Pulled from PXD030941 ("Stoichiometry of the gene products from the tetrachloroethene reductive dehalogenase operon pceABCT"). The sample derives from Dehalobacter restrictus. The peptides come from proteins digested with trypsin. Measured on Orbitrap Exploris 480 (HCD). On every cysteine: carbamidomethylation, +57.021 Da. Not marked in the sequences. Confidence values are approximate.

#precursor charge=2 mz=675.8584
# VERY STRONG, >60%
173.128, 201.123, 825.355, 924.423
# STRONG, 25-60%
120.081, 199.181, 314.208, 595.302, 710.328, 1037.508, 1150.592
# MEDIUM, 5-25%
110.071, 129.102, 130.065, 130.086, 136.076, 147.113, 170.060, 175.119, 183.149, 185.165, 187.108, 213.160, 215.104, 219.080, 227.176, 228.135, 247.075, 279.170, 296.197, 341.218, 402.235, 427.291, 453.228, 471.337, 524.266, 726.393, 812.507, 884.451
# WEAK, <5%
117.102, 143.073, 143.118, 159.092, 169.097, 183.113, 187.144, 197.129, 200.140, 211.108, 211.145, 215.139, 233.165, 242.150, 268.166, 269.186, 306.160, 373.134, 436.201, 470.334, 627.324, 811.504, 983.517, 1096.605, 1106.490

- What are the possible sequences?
  TVLLVDDAAFMR
Assignment confidence: 0.99

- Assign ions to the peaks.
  {"201.123": "b2", "924.423": "y8", "173.128": "a2", "825.355": "y7", "1037.508": "y9", "1150.592": "y10", "314.208": "b3", "120.081": "imm F", "595.302": "y5", "710.328": "y6", "199.181": "int. LL-CO", "227.176": "int. LL", "175.119": "y1", "185.165": "int. VL-CO", "187.108": "int. VD-CO", "524.266": "y4", "215.104": "int. VD", "213.160": "int. VL", "427.291": "b4", "453.228": "y3", "296.197": "b3-H2O", "373.134": "int. DDAA", "436.201": "y3-NH3", "183.113": "b2-H2O", "306.160": "y2"}

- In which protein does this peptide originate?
  Stage 0 sporulation protein A homolog (GQ588_11590, A0A857DIX4), residues 4 to 15.